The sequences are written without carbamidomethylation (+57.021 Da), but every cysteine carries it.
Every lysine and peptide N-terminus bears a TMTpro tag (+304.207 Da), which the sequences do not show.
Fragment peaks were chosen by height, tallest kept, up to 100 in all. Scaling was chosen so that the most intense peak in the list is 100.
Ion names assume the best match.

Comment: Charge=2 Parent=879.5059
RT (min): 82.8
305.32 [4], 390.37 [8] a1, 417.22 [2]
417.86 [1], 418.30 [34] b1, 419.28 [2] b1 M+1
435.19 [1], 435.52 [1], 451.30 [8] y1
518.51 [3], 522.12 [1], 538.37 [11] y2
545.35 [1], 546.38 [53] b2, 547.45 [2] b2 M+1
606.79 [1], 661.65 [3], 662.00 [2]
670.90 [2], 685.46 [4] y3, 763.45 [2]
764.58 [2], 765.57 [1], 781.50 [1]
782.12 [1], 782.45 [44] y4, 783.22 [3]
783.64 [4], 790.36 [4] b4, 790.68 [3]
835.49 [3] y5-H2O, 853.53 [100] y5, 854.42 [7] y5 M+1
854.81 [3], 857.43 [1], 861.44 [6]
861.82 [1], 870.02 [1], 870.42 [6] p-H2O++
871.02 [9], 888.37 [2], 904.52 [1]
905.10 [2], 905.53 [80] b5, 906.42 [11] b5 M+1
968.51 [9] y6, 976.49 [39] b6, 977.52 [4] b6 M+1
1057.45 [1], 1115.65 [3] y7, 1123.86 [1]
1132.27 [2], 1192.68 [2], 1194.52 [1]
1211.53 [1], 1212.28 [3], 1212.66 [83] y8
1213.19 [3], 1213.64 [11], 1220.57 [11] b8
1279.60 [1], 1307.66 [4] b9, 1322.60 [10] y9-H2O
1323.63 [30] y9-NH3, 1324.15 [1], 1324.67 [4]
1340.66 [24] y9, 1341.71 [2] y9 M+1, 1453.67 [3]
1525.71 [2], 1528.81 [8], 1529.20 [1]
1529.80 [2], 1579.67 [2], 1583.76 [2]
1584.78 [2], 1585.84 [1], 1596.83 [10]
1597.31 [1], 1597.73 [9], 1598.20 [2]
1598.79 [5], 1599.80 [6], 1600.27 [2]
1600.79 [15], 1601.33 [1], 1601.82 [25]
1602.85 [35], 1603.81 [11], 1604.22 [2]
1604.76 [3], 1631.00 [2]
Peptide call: IQPFDAPFSK [firm]
PTMs: only the fixed ones
Elemental formula: C71[13C]14H130N14[15N]4O21
Monoisotopic mass: 1757.0009 Da
Precursor error: -2.1 ppm
Source protein: Putative secreted protease (KY5_3060c, A0A291Q939)
Location: 721-730
Taxon: Streptomyces formicae
Neutral mass: 1756.997 Da
Order taken from the database: none

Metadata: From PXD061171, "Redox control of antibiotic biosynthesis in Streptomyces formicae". The biological source of the sample is Streptomyces formicae. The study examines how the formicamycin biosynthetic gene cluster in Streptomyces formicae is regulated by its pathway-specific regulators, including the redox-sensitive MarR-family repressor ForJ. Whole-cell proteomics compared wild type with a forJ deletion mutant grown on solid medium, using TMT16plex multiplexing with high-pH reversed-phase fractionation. Recorded for this sample: material: whole-cell biomass; medium: SFM agar; time: 5 days growth. enzyme=trypsin. Fragment spectra were generated by CID and measured on Orbitrap Eclipse. Fragment m/z values are accurate only to about 0.5.